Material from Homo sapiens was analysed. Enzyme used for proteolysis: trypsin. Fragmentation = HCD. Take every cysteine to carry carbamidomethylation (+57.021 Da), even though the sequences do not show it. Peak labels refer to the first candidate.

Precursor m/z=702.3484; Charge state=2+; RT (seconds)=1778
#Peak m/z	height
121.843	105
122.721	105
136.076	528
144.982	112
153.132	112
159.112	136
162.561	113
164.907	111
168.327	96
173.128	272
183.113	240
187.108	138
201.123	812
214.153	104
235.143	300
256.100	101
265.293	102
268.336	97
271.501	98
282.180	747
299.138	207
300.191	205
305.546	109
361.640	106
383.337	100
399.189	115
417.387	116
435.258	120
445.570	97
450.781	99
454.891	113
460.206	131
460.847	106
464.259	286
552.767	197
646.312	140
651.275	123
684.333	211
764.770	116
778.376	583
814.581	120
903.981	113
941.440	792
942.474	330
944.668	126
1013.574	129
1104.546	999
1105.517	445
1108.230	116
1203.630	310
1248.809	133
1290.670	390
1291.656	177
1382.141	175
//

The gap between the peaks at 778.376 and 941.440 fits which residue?
The difference is 163.064, which corresponds to tyrosine (Y), residue mass 163.063.

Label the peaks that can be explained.
ion	m/z
Imm-Y	136.076
y1	153.132
internal SV-CO	159.112
a2	173.128
b2-H2O	183.113
internal SV	187.108
b2	201.123
b3-H2O	282.180
b3	300.191
y4	464.259
y9++	552.767
y6-H2O	646.312
y7	778.376
y8	941.440

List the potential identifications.
ISVYYNEASSHK(+6)
Probability correct: 0.99